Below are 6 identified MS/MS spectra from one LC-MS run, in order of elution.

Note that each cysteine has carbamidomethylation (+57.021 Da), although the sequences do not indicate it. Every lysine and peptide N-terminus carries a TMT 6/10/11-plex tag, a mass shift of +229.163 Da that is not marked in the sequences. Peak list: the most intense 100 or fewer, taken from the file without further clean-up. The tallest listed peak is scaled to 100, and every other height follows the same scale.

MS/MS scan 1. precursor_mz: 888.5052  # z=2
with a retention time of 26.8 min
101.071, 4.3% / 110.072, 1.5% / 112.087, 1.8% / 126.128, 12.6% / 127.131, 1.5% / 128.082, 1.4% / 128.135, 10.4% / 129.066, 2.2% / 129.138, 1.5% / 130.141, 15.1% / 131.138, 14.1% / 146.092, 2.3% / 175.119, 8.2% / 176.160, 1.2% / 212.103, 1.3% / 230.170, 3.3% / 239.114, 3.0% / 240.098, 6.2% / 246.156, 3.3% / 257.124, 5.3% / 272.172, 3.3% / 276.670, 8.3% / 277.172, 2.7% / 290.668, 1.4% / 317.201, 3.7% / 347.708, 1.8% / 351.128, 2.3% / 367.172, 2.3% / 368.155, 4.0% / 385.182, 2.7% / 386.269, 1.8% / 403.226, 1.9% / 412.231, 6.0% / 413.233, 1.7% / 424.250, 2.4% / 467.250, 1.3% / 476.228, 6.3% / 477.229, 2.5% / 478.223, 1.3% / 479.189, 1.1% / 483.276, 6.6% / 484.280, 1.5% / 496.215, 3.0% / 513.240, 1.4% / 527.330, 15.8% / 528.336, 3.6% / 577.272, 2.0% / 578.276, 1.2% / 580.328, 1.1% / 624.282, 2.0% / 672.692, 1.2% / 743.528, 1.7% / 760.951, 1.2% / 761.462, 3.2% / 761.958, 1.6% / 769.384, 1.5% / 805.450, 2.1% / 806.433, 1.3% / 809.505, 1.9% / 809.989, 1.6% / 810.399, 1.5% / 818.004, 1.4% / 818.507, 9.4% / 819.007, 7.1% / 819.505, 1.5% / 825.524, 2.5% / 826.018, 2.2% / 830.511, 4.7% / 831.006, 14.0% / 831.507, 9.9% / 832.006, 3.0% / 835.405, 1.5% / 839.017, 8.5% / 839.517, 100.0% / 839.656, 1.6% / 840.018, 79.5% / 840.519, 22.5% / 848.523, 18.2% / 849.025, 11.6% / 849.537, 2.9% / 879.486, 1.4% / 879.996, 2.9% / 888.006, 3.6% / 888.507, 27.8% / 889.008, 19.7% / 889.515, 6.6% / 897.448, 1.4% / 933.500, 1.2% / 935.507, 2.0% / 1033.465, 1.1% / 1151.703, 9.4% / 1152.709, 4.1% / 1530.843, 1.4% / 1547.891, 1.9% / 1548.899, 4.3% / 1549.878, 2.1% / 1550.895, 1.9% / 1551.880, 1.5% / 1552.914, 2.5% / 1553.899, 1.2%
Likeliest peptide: RKPGAGGS(+79.97)PALAR
ID confidence: 99%
PTMs: phosphorylation on S8
Chemical formula: C68[13C]8H133N22[15N]2O22P
Intensity explained: 62%
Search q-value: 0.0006
Measured neutral mass: 1774.996 Da
Labelled peaks:
int(GA-CO) 101.07
R-NH3 immonium 112.09
tag reporter 126.13
tag reporter 127.13
tag reporter 128.14
int(GA) 129.07
tag reporter 129.14
tag reporter 130.14
tag reporter 131.14
y1 175.12
whole tag 230.17
y2 246.16
y7-H2O 2+ 367.17
b1 386.27
y5 527.33
y5 iso1 528.34
b2 743.53
precursor-H3PO4 2+ 839.52
precursor-H3PO4 2+ iso1 840.02
precursor-H3PO4 2+ iso2 840.52
precursor-H2O 2+ 879.49
precursor-NH3 2+ 880.00
precursor 2+ 888.51
precursor 2+ iso1 889.01
precursor 2+ iso2 889.52
y11-H3PO4 935.51
y11 1033.47
b8-H3PO4 1151.70
b8-H3PO4 iso1 1152.71
b11 1530.84

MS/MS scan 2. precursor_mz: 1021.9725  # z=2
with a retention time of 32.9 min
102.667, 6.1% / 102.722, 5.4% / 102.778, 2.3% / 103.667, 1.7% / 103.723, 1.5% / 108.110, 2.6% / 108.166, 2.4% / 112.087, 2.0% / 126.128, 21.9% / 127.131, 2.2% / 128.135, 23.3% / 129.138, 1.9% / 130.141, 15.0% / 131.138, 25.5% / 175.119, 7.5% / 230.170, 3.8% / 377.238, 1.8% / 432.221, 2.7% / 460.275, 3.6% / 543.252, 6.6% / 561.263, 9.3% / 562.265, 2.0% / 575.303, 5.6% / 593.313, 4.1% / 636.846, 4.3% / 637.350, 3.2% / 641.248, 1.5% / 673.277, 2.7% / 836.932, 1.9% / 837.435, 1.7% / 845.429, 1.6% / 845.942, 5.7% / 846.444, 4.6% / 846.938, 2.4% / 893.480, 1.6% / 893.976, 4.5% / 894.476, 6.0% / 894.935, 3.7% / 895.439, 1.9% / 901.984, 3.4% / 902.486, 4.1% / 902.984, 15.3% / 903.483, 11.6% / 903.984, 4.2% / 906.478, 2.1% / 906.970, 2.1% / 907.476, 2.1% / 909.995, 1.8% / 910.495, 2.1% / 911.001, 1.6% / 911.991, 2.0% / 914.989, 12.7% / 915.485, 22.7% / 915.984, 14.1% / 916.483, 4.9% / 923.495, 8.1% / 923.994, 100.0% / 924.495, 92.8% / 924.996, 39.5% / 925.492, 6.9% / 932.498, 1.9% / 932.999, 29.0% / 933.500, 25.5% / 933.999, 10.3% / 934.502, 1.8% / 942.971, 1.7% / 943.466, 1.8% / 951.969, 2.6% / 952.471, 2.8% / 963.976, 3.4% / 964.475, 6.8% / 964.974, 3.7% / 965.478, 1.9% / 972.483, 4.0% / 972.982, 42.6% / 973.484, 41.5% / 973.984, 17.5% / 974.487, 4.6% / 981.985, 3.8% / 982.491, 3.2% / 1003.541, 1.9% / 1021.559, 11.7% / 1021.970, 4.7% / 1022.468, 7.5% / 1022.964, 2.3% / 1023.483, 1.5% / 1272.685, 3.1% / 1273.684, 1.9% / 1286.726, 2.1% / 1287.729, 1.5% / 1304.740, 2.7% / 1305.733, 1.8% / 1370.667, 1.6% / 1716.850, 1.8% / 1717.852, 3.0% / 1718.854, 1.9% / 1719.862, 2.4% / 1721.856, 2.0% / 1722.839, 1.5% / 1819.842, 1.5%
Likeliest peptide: FT(+79.97)DT(+79.97)RKDEQER
ID confidence: 99%
PTMs: phosphorylation on T2 and phosphorylation on T4
Chemical formula: C74[13C]8H135N21[15N]2O33P2
Intensity explained: 33%
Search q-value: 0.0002
Measured neutral mass: 2041.930 Da
Labelled peaks:
R-NH3 immonium 112.09
tag reporter 126.13
tag reporter 127.13
tag reporter 128.14
tag reporter 129.14
tag reporter 130.14
tag reporter 131.14
y1 175.12
whole tag 230.17
b1 377.24
y3 432.22
b2-H3PO4 460.28
y4-H2O 543.25
y4 561.26
y4 iso1 562.27
b3-H3PO4 575.30
y8-H3PO4 2+ 636.85
y8-H3PO4 2+ iso1 637.35
b3 673.28
precursor-H3PO4 2+ 972.98
precursor-H3PO4 2+ iso1 973.48
precursor-H3PO4 2+ iso2 973.98
precursor-H3PO4 2+ iso3 974.49
precursor 2+ 1021.97
precursor 2+ iso1 1022.47
precursor 2+ iso2 1022.96
y8-H3PO4 1272.69
y8-H3PO4 iso1 1273.68
y8 1370.67

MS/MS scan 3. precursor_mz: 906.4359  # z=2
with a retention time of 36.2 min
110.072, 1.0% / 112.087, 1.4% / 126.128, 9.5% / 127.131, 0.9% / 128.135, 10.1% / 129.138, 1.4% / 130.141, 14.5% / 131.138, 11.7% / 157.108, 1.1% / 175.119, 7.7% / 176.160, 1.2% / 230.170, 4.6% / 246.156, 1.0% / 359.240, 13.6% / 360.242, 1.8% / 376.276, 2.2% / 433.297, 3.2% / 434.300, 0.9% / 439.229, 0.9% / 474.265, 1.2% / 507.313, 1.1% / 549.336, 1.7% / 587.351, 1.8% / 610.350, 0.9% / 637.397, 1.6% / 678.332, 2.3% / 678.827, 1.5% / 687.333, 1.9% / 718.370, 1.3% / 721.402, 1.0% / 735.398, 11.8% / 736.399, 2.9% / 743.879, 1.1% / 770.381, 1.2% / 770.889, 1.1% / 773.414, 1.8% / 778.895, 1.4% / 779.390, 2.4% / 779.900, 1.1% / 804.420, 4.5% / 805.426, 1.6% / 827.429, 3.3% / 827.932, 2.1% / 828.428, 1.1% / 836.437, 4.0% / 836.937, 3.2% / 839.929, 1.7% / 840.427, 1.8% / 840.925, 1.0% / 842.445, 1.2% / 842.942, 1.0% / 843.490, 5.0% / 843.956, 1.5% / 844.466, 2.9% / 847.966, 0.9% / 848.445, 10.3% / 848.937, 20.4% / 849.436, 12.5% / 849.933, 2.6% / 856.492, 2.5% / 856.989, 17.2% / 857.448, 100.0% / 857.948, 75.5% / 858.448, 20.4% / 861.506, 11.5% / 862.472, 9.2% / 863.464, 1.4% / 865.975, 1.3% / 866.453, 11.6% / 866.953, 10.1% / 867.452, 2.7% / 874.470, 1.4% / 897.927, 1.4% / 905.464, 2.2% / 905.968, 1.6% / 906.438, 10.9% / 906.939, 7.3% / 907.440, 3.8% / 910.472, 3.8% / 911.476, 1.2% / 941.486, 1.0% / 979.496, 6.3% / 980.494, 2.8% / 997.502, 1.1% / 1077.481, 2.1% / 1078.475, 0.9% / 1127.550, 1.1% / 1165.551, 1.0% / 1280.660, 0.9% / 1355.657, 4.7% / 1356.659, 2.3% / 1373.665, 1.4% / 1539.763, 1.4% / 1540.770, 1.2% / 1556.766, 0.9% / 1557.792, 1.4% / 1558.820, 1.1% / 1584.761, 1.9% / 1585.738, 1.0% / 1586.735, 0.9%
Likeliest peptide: YRADS(+79.97)HGELDLAR
ID confidence: 99%
PTMs: phosphorylation on S5
Chemical formula: C71[13C]4H120N22[15N]O27P
Intensity explained: 66%
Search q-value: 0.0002
Measured neutral mass: 1810.857 Da
Labelled peaks:
H immonium 110.07
R-NH3 immonium 112.09
tag reporter 126.13
tag reporter 127.13
tag reporter 128.14
tag reporter 129.14
tag reporter 130.14
tag reporter 131.14
y1-H2O 157.11
y1 175.12
whole tag 230.17
y2 246.16
y3 359.24
y3 iso1 360.24
y4 474.27
b2 549.34
y5 587.35
b10-H3PO4 2+ 678.33
b4-NH3 718.37
b4 735.40
b4 iso1 736.40
y7 773.41
b5-H3PO4 804.42
b5-H3PO4 iso1 805.43
precursor-H3PO4 2+ 857.45
precursor-H3PO4 2+ iso1 857.95
precursor-H3PO4 2+ iso2 858.45
precursor-NH3 2+ 897.93
precursor 2+ 906.44
precursor 2+ iso1 906.94
precursor 2+ iso2 907.44
y8 910.47
y8 iso1 911.48
b6-H3PO4 941.49
y9-H3PO4 979.50
y9-H3PO4 iso1 980.49
y9 1077.48
b8-H3PO4 1127.55
y11-H3PO4 1165.55
b10-H3PO4 1355.66
b10-H3PO4 iso1 1356.66
b12-H3PO4 1539.76
b12-H3PO4 iso1 1540.77

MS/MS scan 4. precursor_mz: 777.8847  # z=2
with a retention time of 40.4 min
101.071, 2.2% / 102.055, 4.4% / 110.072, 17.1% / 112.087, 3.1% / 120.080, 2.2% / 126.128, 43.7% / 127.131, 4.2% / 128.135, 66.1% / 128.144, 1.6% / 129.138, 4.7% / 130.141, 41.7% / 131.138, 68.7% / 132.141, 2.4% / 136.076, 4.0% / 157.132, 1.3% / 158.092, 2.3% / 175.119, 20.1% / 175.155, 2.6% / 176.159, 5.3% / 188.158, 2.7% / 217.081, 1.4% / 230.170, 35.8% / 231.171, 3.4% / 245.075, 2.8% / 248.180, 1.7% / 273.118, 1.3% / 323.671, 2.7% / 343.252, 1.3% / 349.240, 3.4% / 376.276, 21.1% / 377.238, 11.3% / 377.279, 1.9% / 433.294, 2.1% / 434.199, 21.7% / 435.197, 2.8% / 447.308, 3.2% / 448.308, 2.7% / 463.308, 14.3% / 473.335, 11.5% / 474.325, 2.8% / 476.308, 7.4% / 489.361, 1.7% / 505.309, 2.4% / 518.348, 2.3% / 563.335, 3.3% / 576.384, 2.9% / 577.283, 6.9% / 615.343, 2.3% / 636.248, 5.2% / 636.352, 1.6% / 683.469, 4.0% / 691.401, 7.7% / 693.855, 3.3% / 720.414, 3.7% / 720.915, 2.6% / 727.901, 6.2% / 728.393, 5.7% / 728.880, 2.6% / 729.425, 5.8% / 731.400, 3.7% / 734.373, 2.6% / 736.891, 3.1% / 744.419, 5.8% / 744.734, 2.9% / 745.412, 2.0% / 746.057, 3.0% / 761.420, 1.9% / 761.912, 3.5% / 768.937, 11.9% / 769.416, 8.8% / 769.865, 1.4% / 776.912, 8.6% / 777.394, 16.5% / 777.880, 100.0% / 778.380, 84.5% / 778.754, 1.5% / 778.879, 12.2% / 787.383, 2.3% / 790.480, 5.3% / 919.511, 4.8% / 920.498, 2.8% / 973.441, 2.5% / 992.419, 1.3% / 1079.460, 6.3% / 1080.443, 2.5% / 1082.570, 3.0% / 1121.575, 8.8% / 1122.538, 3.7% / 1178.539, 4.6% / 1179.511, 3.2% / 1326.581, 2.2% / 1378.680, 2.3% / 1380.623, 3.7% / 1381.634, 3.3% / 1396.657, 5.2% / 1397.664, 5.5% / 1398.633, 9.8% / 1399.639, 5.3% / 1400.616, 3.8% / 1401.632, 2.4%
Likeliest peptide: FVSQVESDSGDR
ID confidence: 99%
PTMs: only the fixed ones
Chemical formula: C62[13C]4H104N17[15N]O25
Intensity explained: 67%
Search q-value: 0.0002
Measured neutral mass: 1553.755 Da
Labelled peaks:
Q immonium 101.07
E immonium 102.06
R-NH3 immonium 112.09
F immonium 120.08
tag reporter 126.13
tag reporter 127.13
tag reporter 128.14
tag reporter 129.14
tag reporter 130.14
tag reporter 131.14
tag reporter iso1 132.14
y1-NH3 158.09
y1 175.12
whole tag 230.17
whole tag iso1 231.17
y2-NH3 273.12
a1 349.24
b1 377.24
y4 434.20
b2 476.31
b3 563.34
y6 636.25
b4 691.40
precursor 2+ 777.88
precursor 2+ iso1 778.38
precursor 2+ iso2 778.88
b5 790.48
b6 919.51
y9 992.42
y10 1079.46
b8 1121.58
y11 1178.54
b11 1380.62
b11 iso1 1381.63

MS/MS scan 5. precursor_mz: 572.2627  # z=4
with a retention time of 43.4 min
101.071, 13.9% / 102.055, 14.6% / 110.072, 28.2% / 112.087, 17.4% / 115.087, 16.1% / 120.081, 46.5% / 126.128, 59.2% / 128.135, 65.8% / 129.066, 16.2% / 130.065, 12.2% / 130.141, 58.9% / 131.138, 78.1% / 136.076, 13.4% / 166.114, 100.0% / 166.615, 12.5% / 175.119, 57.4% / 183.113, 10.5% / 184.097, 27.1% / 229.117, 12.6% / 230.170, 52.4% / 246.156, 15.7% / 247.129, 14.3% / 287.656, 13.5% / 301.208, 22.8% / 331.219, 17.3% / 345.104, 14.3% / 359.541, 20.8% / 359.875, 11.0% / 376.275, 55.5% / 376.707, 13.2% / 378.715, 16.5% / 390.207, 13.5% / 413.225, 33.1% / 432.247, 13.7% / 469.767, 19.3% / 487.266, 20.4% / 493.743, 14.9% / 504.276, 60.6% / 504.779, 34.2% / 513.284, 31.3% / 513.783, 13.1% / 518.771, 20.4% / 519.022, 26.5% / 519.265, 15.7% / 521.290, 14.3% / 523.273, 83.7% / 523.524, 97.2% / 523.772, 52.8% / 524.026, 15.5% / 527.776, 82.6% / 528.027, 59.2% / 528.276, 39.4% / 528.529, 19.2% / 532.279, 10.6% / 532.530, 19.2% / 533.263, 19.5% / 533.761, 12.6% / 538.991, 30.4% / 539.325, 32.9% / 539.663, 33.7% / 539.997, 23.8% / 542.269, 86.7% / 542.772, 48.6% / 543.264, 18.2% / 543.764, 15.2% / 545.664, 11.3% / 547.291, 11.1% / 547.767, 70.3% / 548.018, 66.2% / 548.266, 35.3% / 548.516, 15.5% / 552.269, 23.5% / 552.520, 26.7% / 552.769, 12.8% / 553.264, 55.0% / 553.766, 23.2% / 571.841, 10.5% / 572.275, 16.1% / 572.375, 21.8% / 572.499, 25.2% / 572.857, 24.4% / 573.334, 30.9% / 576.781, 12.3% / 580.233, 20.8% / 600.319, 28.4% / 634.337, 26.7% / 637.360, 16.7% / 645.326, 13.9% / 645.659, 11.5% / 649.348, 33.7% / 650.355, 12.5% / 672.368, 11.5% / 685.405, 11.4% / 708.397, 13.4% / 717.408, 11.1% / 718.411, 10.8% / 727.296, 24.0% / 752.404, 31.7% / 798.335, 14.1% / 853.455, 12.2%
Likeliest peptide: APSDRS(+79.97)LS(+79.97)PPWEQDRR
ID confidence: 99%
PTMs: phosphorylation on S6 and phosphorylation on S8
Chemical formula: C88[13C]4H147N28[15N]O35P2
Intensity explained: 40%
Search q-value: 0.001
Measured neutral mass: 2285.022 Da
Labelled peaks:
Q immonium 101.07
E immonium 102.06
R-NH3 immonium 112.09
tag reporter 126.13
tag reporter 128.14
tag reporter 130.14
tag reporter 131.14
y2 2+ 166.11
y2 2+ iso1 166.62
y1 175.12
whole tag 230.17
y4 2+ 287.66
b1 301.21
y2 331.22
b5 2+ 378.72
b6-H3PO4 2+ 413.23
b7-H3PO4 2+ 469.77
y7 2+ 493.74
y8-H2O 2+ 533.26
y8-H2O 2+ iso1 533.76
y8 2+ 542.27
y8 2+ iso1 542.77
precursor-H3PO4 4+ 547.77
precursor-H3PO4 4+ iso1 548.02
precursor-H3PO4 4+ iso2 548.27
precursor-H3PO4 4+ iso3 548.52
b8-H3PO4 2+ 553.26
b8-H3PO4 2+ iso1 553.77
y9-H3PO4 2+ 576.78
b4 600.32

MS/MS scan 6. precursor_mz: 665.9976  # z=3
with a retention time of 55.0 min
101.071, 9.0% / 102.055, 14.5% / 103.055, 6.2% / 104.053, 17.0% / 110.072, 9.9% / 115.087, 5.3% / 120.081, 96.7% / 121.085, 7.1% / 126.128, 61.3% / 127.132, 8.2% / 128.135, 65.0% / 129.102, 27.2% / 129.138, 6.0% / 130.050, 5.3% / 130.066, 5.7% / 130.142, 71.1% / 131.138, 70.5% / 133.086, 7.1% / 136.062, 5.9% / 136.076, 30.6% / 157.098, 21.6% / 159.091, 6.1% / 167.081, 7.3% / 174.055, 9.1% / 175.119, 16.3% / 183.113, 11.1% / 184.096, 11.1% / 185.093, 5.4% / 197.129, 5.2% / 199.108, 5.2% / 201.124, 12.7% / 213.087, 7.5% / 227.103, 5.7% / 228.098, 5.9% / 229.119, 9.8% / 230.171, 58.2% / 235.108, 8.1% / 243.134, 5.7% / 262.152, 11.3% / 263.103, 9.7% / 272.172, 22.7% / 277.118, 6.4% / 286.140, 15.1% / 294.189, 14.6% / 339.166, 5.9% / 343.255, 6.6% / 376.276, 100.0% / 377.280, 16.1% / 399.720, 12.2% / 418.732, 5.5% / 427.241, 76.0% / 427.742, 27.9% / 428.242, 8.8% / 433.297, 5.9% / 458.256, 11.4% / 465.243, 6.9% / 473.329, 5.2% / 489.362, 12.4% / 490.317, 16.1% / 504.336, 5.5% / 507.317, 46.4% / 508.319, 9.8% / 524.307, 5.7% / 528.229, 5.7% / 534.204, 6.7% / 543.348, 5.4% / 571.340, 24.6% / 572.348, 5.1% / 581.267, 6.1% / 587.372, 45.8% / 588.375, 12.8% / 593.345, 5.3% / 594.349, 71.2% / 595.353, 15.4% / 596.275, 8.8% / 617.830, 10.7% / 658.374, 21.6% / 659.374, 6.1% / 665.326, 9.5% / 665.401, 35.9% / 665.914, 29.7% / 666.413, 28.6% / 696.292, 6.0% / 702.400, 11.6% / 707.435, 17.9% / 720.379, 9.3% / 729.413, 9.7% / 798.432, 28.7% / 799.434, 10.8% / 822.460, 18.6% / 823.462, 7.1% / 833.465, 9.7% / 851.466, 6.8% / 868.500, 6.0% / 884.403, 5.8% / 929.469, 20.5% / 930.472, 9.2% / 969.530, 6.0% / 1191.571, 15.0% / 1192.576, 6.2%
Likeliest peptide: NNLSAS(+79.97)MFDLSMK
ID confidence: 99%
PTMs: phosphorylation on S6
Chemical formula: C77[13C]8H141N18[15N]2O28PS2
Intensity explained: 53%
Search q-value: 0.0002
Measured neutral mass: 1994.971 Da
Labelled peaks:
M immonium 104.05
F immonium 120.08
F immonium iso1 121.09
tag reporter 126.13
tag reporter 127.13
tag reporter 128.14
tag reporter 129.14
tag reporter 130.14
tag reporter 131.14
whole tag 230.17
y1 376.28
y1 iso1 377.28
b2 458.26
y2 507.32
y2 iso1 508.32
a3 543.35
b3 571.34
b3 iso1 572.35
y3 594.35
y3 iso1 595.35
b4 658.37
b4 iso1 659.37
y4 707.44
b5 729.41
b6-H3PO4 798.43
b6-H3PO4 iso1 799.43
y5 822.46
y5 iso1 823.46
b7-H3PO4 929.47
b7-H3PO4 iso1 930.47
y6 969.53
b9-H3PO4 1191.57
b9-H3PO4 iso1 1192.58

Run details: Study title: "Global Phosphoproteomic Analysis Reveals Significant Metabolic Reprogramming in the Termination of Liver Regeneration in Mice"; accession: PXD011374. organism=Mus musculus. Experimental condition: material: liver; extract: phosphopeptides (IMAC enrichment). Proteins were subjected to digestion with trypsin. MS2 spectra: HCD, acquired on Q Exactive Plus.